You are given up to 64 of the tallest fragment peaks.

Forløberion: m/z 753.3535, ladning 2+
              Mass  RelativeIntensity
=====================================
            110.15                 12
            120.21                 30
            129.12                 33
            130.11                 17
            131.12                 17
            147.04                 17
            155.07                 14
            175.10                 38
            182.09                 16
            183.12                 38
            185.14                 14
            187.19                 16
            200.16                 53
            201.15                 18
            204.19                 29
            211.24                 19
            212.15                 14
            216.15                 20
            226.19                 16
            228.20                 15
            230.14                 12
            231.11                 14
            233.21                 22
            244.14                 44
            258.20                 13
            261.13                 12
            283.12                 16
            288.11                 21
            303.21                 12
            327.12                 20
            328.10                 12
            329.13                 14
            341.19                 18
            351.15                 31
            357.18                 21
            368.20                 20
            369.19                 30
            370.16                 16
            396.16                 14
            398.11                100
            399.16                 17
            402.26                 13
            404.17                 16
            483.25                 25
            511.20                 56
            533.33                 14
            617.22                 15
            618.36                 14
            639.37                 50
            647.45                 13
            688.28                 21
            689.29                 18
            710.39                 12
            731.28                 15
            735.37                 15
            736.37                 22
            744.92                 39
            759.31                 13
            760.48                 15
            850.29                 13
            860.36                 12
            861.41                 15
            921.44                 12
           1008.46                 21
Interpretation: [Gln->pyro-Glu]-QGFTNDTAATNLNR, good, 90%
Formula: C62H96N20O24; Theoretical neutral mass: 1504.6906 Da; Cleavages seen: 6 of 13; Measured neutral mass: 1504.692 Da; Order not shown by the fragments: Q1-D6, T10-N11, L12-N13
Identified fragments:
immonium F 120.21
y1 175.10
a3 288.11
y3 402.26
y5 617.22
y6 688.28
y7 759.31
y8 860.36

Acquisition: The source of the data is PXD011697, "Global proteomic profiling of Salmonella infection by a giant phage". The sample under study is from Salmonella phage SPN3US. Conditions of this sample: material: cells; medium: M9CA medium with glucose. Digested with trypsin. Instrument: Orbitrap Fusion Lumos. The fragment scans are low resolution (about ±0.5 m/z).